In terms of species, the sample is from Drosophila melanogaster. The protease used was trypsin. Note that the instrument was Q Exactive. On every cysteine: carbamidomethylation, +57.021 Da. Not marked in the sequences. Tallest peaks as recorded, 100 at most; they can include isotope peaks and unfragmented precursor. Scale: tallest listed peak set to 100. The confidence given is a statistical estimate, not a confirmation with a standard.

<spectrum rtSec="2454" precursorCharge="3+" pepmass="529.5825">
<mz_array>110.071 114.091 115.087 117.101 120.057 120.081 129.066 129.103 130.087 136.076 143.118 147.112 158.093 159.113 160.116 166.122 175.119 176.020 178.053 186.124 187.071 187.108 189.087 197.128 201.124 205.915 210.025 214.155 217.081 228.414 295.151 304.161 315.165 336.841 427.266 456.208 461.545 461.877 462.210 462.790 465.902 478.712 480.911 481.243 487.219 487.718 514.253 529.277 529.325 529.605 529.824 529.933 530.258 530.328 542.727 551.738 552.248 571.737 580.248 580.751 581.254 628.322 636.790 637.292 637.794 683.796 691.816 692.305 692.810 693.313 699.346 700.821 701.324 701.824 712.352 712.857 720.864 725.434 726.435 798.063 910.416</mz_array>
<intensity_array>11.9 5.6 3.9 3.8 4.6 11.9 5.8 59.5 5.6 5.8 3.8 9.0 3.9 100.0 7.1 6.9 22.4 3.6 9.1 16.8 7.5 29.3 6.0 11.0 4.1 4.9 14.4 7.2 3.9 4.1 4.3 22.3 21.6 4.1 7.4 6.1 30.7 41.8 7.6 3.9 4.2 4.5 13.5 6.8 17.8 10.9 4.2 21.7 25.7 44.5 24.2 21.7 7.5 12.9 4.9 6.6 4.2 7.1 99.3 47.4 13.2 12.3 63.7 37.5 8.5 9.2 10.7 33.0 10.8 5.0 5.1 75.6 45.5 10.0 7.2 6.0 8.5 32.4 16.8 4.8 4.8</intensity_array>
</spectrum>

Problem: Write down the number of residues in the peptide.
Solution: It has 13 residues.

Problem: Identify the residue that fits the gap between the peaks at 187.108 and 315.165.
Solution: Between the peaks lies a gap of 128.057, matching glutamine (Q), for which the residue mass is 128.059.

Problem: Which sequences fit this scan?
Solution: SVQIGESCHREER
Confidence: very high, 99%
Close rivals: none close

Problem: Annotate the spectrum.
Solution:
- y1+, 175.12
- y2+, 304.16
- y7++, 487.22
- y8++, 551.74
- y9++, 580.25
- y10++, 636.79
- y11++, 700.82
- b2+, 187.11
- b3+, 315.17
- y1-NH3+, 158.09
- y8-H2O++, 542.73
- y9-NH3++, 571.74
- y11-H2O++, 691.82
- y11-NH3++, 692.31
- a2+, 159.11
- internal GE, 187.07
- internal ES-CO, 189.09
- internal ES, 217.08
- internal HREE, 552.25
- immonium H, 110.07
- a2+ isotope, 160.12
- y7++ isotope, 487.72
- y9++ isotope, 580.75
- y9++ 2nd isotope, 581.25
- y10++ isotope, 637.29
- y10++ 2nd isotope, 637.79
- y11-NH3++ isotope, 692.81
- y11-NH3++ 2nd isotope, 693.31
- y11++ isotope, 701.32
- y11++ 2nd isotope, 701.82